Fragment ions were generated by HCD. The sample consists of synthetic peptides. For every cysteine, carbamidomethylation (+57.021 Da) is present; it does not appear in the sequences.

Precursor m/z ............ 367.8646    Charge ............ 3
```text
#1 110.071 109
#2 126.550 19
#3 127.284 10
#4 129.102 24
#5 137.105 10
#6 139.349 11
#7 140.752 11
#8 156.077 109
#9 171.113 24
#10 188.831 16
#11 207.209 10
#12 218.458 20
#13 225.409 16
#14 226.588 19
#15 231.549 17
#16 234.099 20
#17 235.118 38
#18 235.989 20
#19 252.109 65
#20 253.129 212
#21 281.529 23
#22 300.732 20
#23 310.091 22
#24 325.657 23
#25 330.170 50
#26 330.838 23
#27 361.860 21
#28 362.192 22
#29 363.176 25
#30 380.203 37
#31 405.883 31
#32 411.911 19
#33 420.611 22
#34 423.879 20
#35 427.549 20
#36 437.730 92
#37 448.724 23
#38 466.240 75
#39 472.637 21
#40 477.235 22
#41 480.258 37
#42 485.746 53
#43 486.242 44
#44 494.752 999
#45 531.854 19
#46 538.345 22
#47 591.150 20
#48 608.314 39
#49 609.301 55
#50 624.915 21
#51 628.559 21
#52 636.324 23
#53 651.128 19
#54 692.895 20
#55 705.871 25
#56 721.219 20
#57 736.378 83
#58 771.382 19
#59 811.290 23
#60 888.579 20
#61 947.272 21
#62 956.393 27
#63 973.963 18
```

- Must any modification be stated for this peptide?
  Nope.

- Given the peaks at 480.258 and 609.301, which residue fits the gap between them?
  With a residue mass of 129.043, glutamate (E) matches the gap of 129.043.

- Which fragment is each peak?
  156.077,y1 +H
253.129,y2 +P
480.258,y4 +VQ
609.301,y5 +E
437.730,y7(2+) +HK
466.240,y8(2+) +G
494.752,y9(2+) +G
330.170,y9(3+)
171.113,b2 +LG
235.118,y2-18
363.176,y3-18
485.746,y9-18(2+)
486.242,y9-17(2+)
361.860,p-18(3+)
362.192,p-17(3+)
252.109,int GGH
380.203,int GGHK
110.071,imm. H

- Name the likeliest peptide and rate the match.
  LGGHKEVQPH, probability 0.99